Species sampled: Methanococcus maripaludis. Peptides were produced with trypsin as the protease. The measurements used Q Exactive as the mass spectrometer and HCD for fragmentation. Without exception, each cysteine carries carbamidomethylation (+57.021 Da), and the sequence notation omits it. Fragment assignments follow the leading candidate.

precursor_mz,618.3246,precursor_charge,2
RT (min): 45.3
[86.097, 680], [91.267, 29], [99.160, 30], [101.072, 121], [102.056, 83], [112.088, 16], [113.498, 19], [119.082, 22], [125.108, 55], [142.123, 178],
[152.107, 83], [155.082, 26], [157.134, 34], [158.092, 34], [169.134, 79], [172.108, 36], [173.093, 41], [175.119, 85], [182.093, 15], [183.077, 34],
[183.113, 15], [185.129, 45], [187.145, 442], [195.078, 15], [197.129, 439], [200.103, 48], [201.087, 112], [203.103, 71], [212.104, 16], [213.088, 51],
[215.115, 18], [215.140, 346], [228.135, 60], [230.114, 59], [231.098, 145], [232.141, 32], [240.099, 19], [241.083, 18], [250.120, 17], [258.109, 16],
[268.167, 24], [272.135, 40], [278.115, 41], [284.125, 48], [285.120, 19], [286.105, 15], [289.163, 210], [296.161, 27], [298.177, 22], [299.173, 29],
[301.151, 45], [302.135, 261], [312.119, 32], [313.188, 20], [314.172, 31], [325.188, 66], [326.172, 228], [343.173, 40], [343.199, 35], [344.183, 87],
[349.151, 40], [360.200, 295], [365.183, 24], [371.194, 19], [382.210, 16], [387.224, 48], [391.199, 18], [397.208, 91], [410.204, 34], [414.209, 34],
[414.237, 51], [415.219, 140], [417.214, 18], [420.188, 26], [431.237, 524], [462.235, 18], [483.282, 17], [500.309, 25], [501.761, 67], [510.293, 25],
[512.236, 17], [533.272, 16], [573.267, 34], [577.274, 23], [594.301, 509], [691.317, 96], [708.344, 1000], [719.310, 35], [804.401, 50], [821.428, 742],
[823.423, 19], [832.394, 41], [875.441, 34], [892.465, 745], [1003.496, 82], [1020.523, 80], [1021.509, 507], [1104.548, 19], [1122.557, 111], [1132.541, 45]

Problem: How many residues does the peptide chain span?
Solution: It contains 12 residues.

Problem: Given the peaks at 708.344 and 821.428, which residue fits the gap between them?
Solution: Taking the difference yields 113.084, in agreement with leucine or isoleucine (L/I), residue mass 113.084.

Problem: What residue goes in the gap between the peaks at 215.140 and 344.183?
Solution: The separation is 129.043, consistent with glutamine (Q) with deamidation at residue mass 129.043.

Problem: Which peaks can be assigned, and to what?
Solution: 86.10 = imm. L/I, 112.09 = imm. R-NH3, 157.13 = int AL-CO, 158.09 = y1-NH3, 173.09 = int Q[Deamidated]A-CO, 175.12 = y1, 185.13 = int AL, 187.15 = a2, 197.13 = b2-H2O, 200.10 = int AAG, 201.09 = int Q[Deamidated]A, 203.10 = int TQ[Deamidated]-CO, 213.09 = int TQ[Deamidated]-H2O, 215.12 = y2-NH3, 215.14 = b2, 228.14 = int LN, 231.10 = int TQ[Deamidated], 232.14 = y2, 250.12 = int NY-CO, 272.14 = y3-NH3, 278.12 = int NY, 284.13 = int TQ[Deamidated]A-H2O, 289.16 = y3, 299.17 = int ALN, 302.14 = int TQ[Deamidated]A, 314.17 = int Q[Deamidated]AL, 326.17 = b3-H2O, 343.17 = y4-NH3, 344.18 = b3, 349.15 = int NYA, 360.20 = y4, 387.22 = a4, 391.20 = int LNY, 397.21 = b4-H2O, 414.21 = y5-NH3, 415.22 = b4, 420.19 = int NYAA, 431.24 = y5, 462.24 = int ALNY, 510.29 = b5-H2O, 577.27 = y6-NH3, 594.30 = y6, 691.32 = y7-NH3, 708.34 = y7, 804.40 = y8-NH3, 821.43 = y8, 875.44 = y9-NH3, 892.47 = y9, 1021.51 = y10, 1104.55 = y11-H2O, 1122.56 = y11

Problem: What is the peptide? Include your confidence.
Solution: {"LTQ[Deamidated]ALNYAAGGR": "confident"}

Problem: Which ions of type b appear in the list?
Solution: b2, b3 and b4.

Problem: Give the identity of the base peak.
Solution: m/z 708.344 corresponds to y7, i.e. the last 7 residues (NYAAGGR), charge 1+.

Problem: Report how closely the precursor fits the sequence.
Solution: We calculate m/z 618.3226, so the error is +3.3 ppm.